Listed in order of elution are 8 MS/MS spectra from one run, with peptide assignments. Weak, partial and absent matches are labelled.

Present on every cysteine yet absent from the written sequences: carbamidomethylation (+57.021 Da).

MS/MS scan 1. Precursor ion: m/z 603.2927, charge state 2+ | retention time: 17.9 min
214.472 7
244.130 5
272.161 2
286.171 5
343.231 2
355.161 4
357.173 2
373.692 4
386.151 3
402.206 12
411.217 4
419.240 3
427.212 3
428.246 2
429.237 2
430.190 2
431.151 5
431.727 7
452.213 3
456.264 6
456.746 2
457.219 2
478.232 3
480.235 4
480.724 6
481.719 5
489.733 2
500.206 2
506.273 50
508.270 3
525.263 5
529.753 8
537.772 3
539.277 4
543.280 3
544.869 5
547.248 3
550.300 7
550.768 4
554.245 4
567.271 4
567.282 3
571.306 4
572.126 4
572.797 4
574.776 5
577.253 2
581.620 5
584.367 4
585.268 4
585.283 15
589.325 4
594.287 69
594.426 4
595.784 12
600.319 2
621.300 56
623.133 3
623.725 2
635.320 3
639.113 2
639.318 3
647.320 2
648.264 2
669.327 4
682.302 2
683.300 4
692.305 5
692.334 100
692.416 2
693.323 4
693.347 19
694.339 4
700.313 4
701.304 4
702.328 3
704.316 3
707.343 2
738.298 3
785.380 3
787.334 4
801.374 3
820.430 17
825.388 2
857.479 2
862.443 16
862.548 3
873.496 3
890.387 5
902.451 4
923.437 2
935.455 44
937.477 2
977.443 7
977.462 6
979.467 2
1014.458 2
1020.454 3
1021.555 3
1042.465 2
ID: [Acetyl]-DLDKADSMIR (prob. 0.45)
Fragment matches: 244.130 internal-DK; 386.151 b3; 402.206 y7-17^2+; 419.240 y3; 428.246 internal-LDKA; 430.190 internal-DKAD; 506.273 y4; 567.271 b5-18; 585.283 b5; 594.287 precursor-18^2+; 621.300 y5; 682.302 b6-18; 692.334 y6; 700.313 b6; 787.334 b7; 820.430 y7; 935.455 y8

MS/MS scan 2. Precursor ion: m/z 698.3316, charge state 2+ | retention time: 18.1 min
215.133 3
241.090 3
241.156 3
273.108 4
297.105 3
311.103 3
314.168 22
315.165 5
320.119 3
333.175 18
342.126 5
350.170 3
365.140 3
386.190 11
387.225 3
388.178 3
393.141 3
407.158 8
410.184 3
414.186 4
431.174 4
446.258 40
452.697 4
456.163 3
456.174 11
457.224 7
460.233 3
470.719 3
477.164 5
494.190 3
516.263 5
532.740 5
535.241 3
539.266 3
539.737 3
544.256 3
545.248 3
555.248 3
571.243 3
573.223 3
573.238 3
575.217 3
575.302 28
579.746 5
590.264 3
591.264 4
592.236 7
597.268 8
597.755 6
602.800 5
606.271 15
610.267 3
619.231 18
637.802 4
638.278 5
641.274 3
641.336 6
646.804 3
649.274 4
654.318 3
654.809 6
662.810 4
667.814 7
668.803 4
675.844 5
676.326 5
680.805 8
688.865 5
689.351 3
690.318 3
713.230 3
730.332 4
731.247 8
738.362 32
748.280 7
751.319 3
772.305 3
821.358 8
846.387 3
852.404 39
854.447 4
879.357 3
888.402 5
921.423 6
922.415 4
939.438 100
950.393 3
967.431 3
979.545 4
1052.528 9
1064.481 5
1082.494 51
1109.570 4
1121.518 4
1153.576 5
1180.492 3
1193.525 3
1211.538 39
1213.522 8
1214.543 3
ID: ALEE[Methyl]SNYELEGK (prob. 0.90)
Fragment matches: 273.108 internal-EE[Methyl]; 314.168 b3; 315.165 y3-18; 333.175 y3; 365.140 internal-SNY; 386.190 internal-LEE[Methyl]; 446.258 y4; 457.224 b4; 516.263 a5; 532.740 y9-18^2+; 544.256 b5; 575.302 y5; 597.268 y10-18^2+; 597.755 y10-17^2+; 606.271 y10^2+; 641.274 b6-17; 662.810 y11^2+; 738.362 y6; 821.358 b7; 852.404 y7; 921.423 y8-18; 922.415 y8-17; 939.438 y8; 950.393 b8; 1064.481 y9-18; 1082.494 y9; 1193.525 y10-18; 1211.538 y10

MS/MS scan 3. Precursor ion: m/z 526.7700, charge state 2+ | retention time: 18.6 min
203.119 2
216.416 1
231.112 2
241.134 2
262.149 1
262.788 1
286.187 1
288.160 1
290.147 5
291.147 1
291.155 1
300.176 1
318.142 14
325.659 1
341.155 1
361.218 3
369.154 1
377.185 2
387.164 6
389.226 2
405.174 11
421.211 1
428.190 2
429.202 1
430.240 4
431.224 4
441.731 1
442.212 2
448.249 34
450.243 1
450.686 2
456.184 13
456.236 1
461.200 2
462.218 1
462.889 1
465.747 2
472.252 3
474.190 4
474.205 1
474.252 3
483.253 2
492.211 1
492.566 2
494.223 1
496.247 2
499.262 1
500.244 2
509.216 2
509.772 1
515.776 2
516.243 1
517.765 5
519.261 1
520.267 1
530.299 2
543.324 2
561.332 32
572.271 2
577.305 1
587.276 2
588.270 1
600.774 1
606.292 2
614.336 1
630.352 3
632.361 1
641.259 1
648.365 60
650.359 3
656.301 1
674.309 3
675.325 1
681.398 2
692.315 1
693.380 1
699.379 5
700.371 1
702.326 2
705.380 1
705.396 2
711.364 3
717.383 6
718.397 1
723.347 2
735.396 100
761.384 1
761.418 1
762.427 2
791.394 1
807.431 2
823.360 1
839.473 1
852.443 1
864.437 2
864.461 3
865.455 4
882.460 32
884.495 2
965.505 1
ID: none found

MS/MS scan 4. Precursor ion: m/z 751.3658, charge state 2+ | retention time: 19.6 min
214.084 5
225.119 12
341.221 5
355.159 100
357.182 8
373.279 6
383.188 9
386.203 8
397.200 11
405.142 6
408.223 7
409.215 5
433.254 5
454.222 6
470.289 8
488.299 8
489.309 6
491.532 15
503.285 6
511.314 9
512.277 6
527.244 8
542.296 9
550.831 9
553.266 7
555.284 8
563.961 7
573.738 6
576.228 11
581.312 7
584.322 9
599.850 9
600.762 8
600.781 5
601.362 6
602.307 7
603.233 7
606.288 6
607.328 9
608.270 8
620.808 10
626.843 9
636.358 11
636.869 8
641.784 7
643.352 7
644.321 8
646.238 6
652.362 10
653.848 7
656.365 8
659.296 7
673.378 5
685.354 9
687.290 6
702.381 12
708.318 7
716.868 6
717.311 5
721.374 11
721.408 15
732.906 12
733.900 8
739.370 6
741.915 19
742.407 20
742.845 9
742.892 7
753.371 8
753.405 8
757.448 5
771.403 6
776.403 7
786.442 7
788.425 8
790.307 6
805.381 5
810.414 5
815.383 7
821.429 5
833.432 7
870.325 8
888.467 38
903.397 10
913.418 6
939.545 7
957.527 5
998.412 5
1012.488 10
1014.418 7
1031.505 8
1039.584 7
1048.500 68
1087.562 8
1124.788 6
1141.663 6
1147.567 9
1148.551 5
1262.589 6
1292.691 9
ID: [Delta:H(2)C(2)]-VNDVCTNGQDLIK (prob. 0.90)
Fragment matches: 355.159 b3; 373.279 y3; 454.222 b4; 470.289 y4-18; 488.299 y4; 656.365 y6-17; 673.378 y6; 742.845 precursor-17^2+; 888.467 y8; 1014.418 b9; 1048.500 y9; 1147.567 y10; 1262.589 y11

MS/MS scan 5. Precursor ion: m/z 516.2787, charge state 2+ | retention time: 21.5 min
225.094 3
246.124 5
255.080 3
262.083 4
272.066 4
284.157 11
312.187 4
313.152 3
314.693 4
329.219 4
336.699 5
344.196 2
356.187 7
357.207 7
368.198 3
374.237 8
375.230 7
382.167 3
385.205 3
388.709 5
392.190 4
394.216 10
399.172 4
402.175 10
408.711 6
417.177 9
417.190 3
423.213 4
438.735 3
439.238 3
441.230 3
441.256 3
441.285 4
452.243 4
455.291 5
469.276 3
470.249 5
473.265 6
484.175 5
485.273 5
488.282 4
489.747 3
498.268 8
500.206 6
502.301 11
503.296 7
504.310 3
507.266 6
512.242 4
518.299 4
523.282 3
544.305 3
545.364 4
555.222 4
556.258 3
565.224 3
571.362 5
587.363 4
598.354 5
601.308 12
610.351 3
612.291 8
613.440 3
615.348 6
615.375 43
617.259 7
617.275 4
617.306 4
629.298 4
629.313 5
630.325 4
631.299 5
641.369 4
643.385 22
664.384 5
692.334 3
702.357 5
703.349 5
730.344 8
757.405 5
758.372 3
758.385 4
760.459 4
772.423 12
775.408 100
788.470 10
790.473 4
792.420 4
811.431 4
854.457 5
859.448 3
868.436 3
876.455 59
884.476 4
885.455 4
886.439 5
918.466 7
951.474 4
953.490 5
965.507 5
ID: [Acetyl]-LTCLQNLK (prob. 0.85)
Fragment matches: 357.207 y3-17; 374.237 y3; 399.172 b3-18; 402.175 internal-CLQ; 417.177 b3; 438.735 y7^2+; 439.238 y7^2+ M+1; 469.276 internal-LQNL; 485.273 y4-17; 502.301 y4; 507.266 precursor-18^2+; 512.242 b4-18; 598.354 y5-17; 615.375 y5; 758.385 y6-17; 775.408 y6; 859.448 y7-17; 868.436 b7-17; 876.455 y7; 885.455 b7

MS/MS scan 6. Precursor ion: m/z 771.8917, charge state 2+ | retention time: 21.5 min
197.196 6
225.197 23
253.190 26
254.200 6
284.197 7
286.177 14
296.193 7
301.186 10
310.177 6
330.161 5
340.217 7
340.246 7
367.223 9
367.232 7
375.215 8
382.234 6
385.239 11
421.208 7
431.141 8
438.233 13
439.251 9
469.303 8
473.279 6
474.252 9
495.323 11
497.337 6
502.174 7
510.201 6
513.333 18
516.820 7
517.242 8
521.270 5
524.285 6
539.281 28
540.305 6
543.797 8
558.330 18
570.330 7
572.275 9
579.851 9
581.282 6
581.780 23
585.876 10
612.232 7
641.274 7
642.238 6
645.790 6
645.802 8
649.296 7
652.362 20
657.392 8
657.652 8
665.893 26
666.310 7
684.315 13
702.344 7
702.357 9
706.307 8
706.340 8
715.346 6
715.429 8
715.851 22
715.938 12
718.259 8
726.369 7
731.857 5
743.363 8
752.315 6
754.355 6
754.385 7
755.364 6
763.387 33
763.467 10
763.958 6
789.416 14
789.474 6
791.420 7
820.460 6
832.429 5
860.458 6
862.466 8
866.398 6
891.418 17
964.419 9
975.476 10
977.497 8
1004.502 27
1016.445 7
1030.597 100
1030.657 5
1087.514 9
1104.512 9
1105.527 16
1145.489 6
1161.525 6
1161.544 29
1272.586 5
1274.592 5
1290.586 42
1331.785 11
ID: [Delta:H(2)C(2)]-LLEGEDAHLTQYK (prob. 0.75)
Fragment matches: 225.197 a2; 253.190 b2; 310.177 y2; 382.234 b3; 421.208 y3-17; 431.141 internal-EGED; 438.233 y3; 439.251 b4; 521.270 y4-18; 539.281 y4; 572.275 y10-18^2+; 581.282 y10^2+; 645.802 y11^2+; 652.362 y5; 702.344 y12^2+; 754.355 b7; 763.387 precursor-17^2+; 789.416 y6; 860.458 y7; 891.418 b8; 975.476 y8; 1004.502 b9; 1087.514 y9-17; 1104.512 y9; 1105.527 b10; 1161.544 y10; 1272.586 y11-18; 1290.586 y11

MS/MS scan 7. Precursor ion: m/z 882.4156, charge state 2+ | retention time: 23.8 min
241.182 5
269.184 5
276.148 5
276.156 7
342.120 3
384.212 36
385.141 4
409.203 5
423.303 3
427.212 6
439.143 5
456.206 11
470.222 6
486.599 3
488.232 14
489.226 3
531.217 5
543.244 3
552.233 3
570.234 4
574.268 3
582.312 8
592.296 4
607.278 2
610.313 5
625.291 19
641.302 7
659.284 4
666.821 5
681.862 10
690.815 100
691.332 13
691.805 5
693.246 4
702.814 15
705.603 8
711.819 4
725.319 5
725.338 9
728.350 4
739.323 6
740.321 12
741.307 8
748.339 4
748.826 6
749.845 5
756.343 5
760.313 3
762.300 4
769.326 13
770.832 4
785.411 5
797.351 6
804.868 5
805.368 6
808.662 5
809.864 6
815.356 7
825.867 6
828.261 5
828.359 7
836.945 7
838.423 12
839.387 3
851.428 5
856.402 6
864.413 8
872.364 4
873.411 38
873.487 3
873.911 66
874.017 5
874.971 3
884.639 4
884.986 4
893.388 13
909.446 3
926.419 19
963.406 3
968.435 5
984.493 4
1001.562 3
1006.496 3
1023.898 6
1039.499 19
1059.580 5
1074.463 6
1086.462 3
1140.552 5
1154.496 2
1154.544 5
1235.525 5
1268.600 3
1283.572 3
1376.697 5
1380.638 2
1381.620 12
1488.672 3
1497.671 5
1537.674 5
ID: [Acetyl]-LLDPEDISVDHPDEK (prob. 0.80)
Fragment matches: 269.184 b2; 276.156 y2; 384.212 b3; 470.222 y4-18; 488.232 y4; 582.312 a5; 592.296 b5-18; 607.278 y5-18; 610.313 b5; 625.291 y5; 690.815 y12^2+; 725.338 b6; 739.323 y13-18^2+; 740.321 y6; 748.339 y13^2+; 804.868 y14^2+; 805.368 y14^2+ M+1; 838.423 b7; 839.387 y7; 873.411 precursor-18^2+; 873.911 precursor-17^2+; 926.419 y8; 1006.496 b9-18; 1039.499 y9; 1154.544 y10; 1283.572 y11; 1380.638 y12; 1488.672 b13

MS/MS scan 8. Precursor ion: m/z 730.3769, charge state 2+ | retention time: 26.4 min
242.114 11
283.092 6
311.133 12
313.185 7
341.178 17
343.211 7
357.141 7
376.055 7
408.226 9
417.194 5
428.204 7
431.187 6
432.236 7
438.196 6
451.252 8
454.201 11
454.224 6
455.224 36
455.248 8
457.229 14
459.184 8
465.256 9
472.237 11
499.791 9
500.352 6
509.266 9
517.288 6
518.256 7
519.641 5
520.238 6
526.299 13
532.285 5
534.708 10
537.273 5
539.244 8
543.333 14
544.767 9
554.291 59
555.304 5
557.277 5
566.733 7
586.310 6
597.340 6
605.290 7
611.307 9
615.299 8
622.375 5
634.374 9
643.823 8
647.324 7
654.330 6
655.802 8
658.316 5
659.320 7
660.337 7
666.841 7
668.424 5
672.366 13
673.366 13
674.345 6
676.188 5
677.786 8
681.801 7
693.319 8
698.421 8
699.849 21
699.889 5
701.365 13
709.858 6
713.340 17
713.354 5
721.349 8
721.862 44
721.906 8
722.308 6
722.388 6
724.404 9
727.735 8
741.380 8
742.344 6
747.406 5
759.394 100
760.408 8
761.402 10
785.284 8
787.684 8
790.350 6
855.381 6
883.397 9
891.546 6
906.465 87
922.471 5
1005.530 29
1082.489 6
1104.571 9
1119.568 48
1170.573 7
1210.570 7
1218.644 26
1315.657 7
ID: [Delta:H(2)C(2)]-TNVNVFSELSAPR (prob. 0.85)
Fragment matches: 242.114 b2; 313.185 a3; 341.178 b3; 343.211 y3; 417.194 internal-SELS; 438.196 b4-17; 455.224 b4; 526.299 y5-17; 537.273 b5-17; 543.333 y5; 554.291 b5; 666.841 y12^2+; 672.366 y6; 673.366 a6; 701.365 b6; 721.862 precursor-17^2+; 741.380 y7-18; 759.394 y7; 906.465 y8; 1005.530 y9; 1119.568 y10; 1170.573 b11-18; 1218.644 y11; 1315.657 y12-17

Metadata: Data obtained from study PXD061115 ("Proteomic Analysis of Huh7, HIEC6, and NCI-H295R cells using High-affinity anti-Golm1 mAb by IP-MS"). Taxonomy: Homo sapiens. Immunoprecipitation coupled to mass spectrometry was used to find proteins interacting with Golm1 (GP73). A high-affinity anti-Golm1 monoclonal antibody or control IgG was used to pull down proteins from human cell line lysates, and proteins enriched in or exclusive to the Golm1 pull-down were considered putative partners. Recorded for this sample: strain: HIEC-6; treatment: anti-Golm1 (GP73) antibody pull-down; extract: immunoprecipitation. The protease used was trypsin. The data come from Bruker Daltonics timsTOF series.